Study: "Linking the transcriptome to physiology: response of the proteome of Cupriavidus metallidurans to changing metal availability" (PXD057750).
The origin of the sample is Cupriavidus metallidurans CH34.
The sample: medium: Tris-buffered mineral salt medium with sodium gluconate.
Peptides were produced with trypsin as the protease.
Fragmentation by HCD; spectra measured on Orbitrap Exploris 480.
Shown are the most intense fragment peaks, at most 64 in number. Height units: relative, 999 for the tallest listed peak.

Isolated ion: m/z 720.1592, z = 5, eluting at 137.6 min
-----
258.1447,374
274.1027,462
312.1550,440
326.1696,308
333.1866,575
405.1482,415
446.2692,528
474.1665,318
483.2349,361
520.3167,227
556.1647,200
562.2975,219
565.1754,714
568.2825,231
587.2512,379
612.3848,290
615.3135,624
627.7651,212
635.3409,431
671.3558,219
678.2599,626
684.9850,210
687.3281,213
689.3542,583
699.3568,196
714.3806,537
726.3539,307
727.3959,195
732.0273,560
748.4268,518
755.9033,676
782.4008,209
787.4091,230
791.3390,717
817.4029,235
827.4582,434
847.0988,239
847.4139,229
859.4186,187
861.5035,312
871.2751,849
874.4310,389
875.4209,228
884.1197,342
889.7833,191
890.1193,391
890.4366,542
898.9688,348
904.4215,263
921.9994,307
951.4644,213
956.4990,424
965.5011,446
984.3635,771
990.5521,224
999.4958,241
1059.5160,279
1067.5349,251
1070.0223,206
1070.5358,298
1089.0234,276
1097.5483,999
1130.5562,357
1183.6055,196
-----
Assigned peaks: 258.1447 int(SLG) | 274.1027 b(2) | 326.1696 int(PVE) | 333.1866 y(3) | 405.1482 b(3) | 446.2692 y(4) | 562.2975 int(PVEVH) | 565.1754 b(4) | 615.3135 y(12)++ | 671.3558 y(6)-H2O | 678.2599 b(5) | 689.3542 y(6) | 699.3568 int(PVEVHH) | 732.0273 y(20)+++ | 791.3390 b(6) | 817.4029 y(7) | 874.4310 y(8) | 904.4215 b(7) | 999.4958 y(18)++ | 1059.5160 y(10) | 1089.0234 y(20)-NH3++ | 1097.5483 y(20)++ | 1130.5562 y(11)
Candidates:
#1 [+57.0215]-SEMC[+57.0215]LILESLGIPVEVHHHEVAGQGQNEIGTR	75%
Measured neutral mass: 3595.760 Da